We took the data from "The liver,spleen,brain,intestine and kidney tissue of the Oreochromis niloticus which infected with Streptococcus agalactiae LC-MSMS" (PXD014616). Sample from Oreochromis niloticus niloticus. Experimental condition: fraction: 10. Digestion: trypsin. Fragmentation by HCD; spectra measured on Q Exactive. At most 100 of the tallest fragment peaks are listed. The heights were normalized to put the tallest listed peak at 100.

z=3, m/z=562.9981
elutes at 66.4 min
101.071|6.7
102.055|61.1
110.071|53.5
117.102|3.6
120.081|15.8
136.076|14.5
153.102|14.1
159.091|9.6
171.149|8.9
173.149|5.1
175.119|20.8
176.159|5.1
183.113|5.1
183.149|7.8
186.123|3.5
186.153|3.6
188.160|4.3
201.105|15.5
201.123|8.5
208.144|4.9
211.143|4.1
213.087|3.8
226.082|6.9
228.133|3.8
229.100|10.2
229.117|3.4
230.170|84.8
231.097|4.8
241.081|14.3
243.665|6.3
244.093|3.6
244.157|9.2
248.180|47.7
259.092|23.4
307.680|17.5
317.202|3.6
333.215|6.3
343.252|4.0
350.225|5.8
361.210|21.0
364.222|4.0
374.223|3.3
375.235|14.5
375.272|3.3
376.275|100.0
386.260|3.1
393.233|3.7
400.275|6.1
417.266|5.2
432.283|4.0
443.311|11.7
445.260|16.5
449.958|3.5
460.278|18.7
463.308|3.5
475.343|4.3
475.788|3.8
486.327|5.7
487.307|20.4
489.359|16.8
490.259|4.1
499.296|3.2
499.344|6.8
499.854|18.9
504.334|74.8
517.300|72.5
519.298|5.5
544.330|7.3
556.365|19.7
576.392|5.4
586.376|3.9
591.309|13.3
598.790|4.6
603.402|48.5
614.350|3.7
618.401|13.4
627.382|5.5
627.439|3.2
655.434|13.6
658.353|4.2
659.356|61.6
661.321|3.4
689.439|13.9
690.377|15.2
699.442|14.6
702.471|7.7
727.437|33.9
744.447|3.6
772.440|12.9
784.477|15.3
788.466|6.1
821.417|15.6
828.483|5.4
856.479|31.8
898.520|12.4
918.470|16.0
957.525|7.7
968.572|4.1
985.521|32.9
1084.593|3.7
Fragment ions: [(376.275, "y1 +K[TMT6plex]"), (504.334, "y2 +Q"), (603.402, "y3 +V"), (702.471, "y4 +V"), (361.210, "b1 +[TMT6plex]-M"), (460.278, "b2 +V"), (517.300, "b3 +G"), (614.350, "b4 +P"), (727.437, "b5 +I"), (856.479, "b6 +E"), (985.521, "b7 +E"), (1084.593, "b8 +V"), (486.327, "y2-H2O"), (487.307, "y2-NH3"), (244.157, "y2-NH3++"), (586.376, "y3-NH3"), (333.215, "a1"), (432.283, "a2"), (699.442, "a5"), (828.483, "a6"), (957.525, "a7"), (101.071, "imm Q"), (102.055, "imm E"), (230.170, "whole tag")]
Candidate: [TMT6plex]-MVGPIEEVVQK[TMT6plex] (99%)
Modified residues: a TMT 6/10/11-plex tag on the N-terminus and a TMT 6/10/11-plex tag on K11
Precursor mass error: -4.0 ppm
Share of listed intensity explained: 47%
Bonds covered: 10 of 10
Termini: one end was not made by the enzyme
Stretches of unproven order: none